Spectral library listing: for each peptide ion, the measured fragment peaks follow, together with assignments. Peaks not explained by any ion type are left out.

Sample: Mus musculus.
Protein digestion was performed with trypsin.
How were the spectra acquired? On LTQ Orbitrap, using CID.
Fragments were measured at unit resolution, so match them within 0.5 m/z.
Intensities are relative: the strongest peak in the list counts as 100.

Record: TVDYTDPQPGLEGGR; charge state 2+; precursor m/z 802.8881
418.33 (Intensität 7) "y4"
562.29 (Intensität 7) "b5-H2O"
580.41 (Intensität 9) "b5"
645.56 (Intensität 9) "y12^2"
677.34 (Intensität 20) "b6-H2O"
678.43 (Intensität 8) "b6-H2O iso1"
685.43 (Intensität 95) "y7"
686.50 (Intensität 26) "y7 iso1"
695.37 (Intensität 45) "b6"
696.38 (Intensität 8) "b6 iso1"
703.12 (Intensität 28) "y13^2"
794.17 (Intensität 21) "p-H2O^2"
910.57 (Intensität 100) "y9"
911.58 (Intensität 49) "y9 iso1"
920.43 (Intensität 49) "b8"
921.43 (Intensität 16) "b8 iso1"
1025.54 (Intensität 25) "y10"
1026.59 (Intensität 14) "y10 iso1"
1126.57 (Intensität 48) "y11"
1127.56 (Intensität 27) "y11 iso1"
1187.66 (Intensität 13) "b11"
1316.60 (Intensität 8) "b12"
Match confidence: very strong